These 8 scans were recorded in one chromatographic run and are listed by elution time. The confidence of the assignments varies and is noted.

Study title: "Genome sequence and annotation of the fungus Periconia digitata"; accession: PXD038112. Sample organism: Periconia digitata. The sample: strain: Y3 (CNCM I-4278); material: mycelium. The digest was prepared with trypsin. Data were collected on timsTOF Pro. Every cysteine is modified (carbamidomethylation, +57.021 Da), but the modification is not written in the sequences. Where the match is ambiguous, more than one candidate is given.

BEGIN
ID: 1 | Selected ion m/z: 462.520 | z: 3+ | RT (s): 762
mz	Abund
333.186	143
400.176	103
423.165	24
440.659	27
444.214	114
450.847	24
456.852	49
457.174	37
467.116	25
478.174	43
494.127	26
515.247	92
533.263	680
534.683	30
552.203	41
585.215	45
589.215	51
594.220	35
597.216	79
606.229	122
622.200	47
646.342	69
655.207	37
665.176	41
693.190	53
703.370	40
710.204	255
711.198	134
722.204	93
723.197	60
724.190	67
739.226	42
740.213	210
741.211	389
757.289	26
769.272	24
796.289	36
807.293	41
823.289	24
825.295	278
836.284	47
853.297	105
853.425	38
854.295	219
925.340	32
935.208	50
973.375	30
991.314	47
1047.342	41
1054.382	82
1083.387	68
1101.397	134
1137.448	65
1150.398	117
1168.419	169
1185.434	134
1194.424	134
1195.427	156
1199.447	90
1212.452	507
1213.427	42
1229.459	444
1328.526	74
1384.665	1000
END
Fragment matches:
333.186: y3
444.214: y4-H2O
456.852: prec-NH3^3
467.116: b4
515.247: y5-H2O
533.263: y5
606.229: y11-H2O^2
646.342: y6
665.176: b6-H2O
703.370: y7
722.204: b7-H2O
740.213: b7
825.295: a8
853.297: b8
1083.387: y10-H2O
1101.397: y10
1194.424: b12-NH3
1195.427: b12-NH3 M+1
1212.452: y11-NH3
1229.459: y11
1328.526: y12
Plausible peptides:
1. GVQEESGLAETGR with an iron(III) ion in place of three protons (+52.911 Da); the site is not settled, probable, 90%
Taxon: Periconia digitata

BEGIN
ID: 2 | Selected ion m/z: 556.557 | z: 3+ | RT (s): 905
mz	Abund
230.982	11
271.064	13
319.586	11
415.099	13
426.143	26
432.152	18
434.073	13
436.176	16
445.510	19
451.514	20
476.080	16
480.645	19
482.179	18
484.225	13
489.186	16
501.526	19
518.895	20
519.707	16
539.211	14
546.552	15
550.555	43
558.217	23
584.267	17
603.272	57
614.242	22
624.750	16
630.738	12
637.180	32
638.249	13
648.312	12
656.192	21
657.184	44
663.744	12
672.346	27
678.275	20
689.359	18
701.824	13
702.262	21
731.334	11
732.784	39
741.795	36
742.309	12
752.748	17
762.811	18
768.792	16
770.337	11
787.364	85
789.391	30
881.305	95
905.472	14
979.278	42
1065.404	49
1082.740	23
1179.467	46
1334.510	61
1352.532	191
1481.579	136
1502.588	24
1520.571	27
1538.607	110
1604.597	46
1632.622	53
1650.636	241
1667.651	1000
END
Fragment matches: nothing assigned
Plausible peptides: none found

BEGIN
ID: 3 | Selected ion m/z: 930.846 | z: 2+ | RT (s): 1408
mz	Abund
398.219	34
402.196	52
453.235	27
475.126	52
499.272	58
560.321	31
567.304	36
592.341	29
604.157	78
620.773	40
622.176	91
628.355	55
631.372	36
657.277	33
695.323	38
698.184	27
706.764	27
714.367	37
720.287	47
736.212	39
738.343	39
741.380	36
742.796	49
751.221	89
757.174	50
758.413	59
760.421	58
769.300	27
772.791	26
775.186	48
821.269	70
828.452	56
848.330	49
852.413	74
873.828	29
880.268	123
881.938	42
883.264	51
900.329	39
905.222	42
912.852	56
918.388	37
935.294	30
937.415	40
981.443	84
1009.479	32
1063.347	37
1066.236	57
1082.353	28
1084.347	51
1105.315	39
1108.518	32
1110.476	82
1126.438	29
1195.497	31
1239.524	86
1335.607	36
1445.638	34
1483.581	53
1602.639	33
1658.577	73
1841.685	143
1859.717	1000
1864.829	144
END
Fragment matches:
604.157: y5-H2O
622.176: y5
628.355: b6
751.221: y6
852.413: b8
880.268: y7
981.443: b9
1110.476: b10
1239.524: b11
1483.581: b13
1658.577: y14-H2O
Plausible peptides:
1. IAQTTLEAEEEDEDDE with an aluminium ion in place of three protons (+23.958 Da); the site is not settled, uncertain, 40%

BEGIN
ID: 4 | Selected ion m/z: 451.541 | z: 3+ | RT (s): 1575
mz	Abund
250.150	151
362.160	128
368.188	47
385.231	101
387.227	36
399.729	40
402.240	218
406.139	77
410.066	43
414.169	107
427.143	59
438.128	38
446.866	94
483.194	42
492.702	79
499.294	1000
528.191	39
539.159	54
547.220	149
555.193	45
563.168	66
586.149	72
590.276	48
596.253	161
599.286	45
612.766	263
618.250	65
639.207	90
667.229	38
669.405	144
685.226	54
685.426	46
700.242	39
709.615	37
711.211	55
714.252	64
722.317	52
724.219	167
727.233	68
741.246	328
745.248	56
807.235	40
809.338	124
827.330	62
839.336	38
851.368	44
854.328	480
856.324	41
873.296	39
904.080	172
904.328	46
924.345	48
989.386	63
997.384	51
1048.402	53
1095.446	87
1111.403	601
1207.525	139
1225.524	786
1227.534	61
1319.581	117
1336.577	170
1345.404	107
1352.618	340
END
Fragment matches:
250.150: y4^2
402.240: y3
483.194: y8-NH3^2
499.294: y4
547.220: y9-H2O^2
612.766: y10^2
669.405: y6
724.219: b6-NH3
741.246: b6
851.368: y7
854.328: b7
1048.402: b9-NH3
1352.618: prec
Plausible peptides:
1. KLEMEGLPNLR and an iron(III) ion in place of three protons (+52.911 Da), position not fixed by the fragments, probable, 90%
Taxon: Periconia digitata

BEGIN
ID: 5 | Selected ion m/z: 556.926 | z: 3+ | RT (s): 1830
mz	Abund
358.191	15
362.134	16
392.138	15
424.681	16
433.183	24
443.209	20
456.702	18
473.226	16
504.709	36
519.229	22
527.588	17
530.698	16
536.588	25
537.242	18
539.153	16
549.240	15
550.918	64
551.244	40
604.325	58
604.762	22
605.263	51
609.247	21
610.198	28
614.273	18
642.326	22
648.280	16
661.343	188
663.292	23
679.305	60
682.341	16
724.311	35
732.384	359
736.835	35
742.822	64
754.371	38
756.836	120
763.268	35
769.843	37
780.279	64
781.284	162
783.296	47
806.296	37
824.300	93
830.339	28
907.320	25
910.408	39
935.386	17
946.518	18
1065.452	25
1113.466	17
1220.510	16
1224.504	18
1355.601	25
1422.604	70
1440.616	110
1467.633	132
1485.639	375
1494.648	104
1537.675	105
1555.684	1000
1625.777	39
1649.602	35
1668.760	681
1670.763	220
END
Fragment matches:
358.191: y7-NH3^2
473.226: y4-H2O
519.229: y14^3
550.918: prec-H2O^3
551.244: prec-NH3^3
604.325: y5
661.343: y6
732.384: y7
742.822: y13^2
769.843: y14-NH3^2
806.296: b7-H2O
824.300: b7
946.518: y9
1065.452: b10
1224.504: y11-H2O
1355.601: y12
1467.633: y13-NH3
1537.675: y14-H2O
1555.684: y14
1668.760: prec
Plausible peptides:
1. IAELENTIAGLQSEK with an iron(III) ion in place of three protons (+52.911 Da); the site is not settled, probable, 90%
Taxon: Periconia digitata

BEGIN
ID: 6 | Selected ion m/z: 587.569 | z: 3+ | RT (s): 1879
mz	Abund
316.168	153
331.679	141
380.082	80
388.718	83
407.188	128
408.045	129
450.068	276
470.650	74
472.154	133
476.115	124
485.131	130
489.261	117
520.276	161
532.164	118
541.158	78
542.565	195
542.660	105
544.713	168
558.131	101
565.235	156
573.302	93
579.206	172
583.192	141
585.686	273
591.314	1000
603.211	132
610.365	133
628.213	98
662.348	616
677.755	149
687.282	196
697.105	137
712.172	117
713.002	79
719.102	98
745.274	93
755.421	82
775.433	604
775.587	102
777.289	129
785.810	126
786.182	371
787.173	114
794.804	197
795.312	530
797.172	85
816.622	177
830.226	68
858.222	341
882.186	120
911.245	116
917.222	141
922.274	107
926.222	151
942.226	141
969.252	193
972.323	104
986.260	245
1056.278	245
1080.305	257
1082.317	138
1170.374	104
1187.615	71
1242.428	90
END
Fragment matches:
316.168: int(ALM)
331.679: y6^2
407.188: y3
520.276: y4
573.302: y5-H2O
591.314: y5
662.348: y6
775.433: y7
785.810: y14-H2O^2
786.182: b7
794.804: y14^2
986.260: b9
1082.317: b10-NH3
1170.374: b11
Plausible peptides:
1. ATTDNDDAELAALMEK + an iron(III) ion in place of three protons (+52.911 Da) (site open), uncertain, 40%

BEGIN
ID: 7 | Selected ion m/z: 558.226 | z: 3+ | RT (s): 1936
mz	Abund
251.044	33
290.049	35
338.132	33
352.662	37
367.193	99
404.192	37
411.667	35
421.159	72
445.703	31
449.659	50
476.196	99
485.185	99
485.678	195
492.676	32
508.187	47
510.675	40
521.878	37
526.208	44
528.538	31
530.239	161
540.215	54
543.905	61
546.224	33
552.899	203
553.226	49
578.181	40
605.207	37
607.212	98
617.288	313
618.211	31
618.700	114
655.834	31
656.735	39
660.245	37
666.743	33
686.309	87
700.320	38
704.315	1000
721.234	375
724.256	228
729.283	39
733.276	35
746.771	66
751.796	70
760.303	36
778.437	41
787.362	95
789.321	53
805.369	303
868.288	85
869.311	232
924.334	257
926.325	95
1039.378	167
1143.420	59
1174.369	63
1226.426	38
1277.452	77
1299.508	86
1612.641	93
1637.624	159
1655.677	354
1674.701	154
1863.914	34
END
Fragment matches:
338.132: int(SSY)
352.662: y6^2
367.193: y3
617.288: y5
618.211: y10^2
686.309: y6-H2O
704.315: y6
721.234: b7
787.362: y7-H2O
805.369: y7
868.288: b8
1143.420: b11
Plausible peptides:
1. GPAVLDDFTSSYGYK plus an iron(III) ion in place of three protons (+52.911 Da), site not determined, probable, 90%
Taxon: Periconia digitata

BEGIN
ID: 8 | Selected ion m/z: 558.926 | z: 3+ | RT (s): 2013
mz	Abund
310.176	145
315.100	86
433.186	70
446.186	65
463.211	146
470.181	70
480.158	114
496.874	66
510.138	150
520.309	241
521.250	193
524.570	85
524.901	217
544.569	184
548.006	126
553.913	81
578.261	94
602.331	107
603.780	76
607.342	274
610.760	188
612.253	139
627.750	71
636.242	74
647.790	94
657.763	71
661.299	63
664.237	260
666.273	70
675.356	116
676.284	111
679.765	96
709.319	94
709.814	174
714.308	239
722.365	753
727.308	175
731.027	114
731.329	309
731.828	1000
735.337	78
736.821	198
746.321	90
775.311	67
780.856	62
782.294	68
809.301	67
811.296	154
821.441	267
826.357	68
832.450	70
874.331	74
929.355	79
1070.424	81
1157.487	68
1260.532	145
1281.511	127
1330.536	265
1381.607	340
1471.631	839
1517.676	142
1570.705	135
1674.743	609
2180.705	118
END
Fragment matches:
310.176: y2
520.309: y4
607.342: y5
666.273: y11-NH3^2
722.365: y6
731.329: y12^2
780.856: y13^2
821.441: y7
1330.536: y11-H2O
1674.743: prec
Plausible peptides:
1. NVIEPTFVDSPLYK with an iron(III) ion in place of three protons (+52.911 Da); the site is not settled, probable, 90%
Taxon: Periconia digitata